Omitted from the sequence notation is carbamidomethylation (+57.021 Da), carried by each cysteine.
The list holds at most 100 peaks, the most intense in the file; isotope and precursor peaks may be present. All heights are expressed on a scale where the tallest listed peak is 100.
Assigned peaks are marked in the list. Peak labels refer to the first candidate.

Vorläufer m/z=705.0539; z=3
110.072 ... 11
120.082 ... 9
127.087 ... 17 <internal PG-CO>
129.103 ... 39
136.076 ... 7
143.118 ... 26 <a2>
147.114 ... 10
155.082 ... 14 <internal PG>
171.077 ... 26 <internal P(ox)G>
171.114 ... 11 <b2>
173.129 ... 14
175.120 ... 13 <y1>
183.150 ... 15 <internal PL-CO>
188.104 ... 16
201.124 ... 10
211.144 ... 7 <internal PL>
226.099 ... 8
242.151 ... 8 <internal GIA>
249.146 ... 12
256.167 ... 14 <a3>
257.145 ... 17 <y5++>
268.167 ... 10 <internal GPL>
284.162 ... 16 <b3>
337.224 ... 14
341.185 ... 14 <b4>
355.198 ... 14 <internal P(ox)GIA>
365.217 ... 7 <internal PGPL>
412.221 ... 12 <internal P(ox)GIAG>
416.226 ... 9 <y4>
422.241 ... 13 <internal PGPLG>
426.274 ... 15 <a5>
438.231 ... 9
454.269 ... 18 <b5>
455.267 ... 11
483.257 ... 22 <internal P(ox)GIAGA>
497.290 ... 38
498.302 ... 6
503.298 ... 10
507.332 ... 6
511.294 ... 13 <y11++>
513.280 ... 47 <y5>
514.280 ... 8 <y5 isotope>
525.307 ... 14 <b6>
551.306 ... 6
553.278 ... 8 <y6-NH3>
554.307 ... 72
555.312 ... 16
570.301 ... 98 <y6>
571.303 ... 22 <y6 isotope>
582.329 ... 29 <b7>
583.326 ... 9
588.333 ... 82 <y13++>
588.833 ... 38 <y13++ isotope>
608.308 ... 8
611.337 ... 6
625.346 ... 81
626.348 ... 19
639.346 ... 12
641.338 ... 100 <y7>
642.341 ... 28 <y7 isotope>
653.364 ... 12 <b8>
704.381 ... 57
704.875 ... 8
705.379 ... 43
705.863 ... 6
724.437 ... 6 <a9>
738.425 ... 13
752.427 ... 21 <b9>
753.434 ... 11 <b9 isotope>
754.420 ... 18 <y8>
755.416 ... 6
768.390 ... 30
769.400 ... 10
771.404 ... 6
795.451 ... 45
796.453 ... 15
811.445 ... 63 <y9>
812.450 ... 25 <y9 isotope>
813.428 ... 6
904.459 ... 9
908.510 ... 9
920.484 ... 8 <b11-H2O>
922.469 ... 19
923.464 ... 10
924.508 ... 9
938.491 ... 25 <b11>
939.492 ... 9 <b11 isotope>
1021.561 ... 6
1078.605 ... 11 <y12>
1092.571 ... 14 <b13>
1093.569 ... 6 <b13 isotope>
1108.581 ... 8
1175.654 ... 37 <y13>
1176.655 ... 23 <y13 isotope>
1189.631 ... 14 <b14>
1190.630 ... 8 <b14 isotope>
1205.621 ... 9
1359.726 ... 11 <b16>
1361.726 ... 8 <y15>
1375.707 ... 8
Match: GLP(ox)GIAGAVGEPGPLGIAGPP(ox)GAR
Confidence: leaning
Observed mass: 2112.140 Da

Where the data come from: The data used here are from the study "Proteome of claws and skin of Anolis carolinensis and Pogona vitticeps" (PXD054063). The study covers Anolis carolinensis and Pogona vitticeps. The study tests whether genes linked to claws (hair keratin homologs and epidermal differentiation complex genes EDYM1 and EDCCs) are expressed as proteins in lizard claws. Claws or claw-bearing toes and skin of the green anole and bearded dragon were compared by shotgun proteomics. Sample details: material: back skin. Protein cleavage by trypsin. The spectra come from Orbitrap Exploris 480, and fragmentation was by HCD.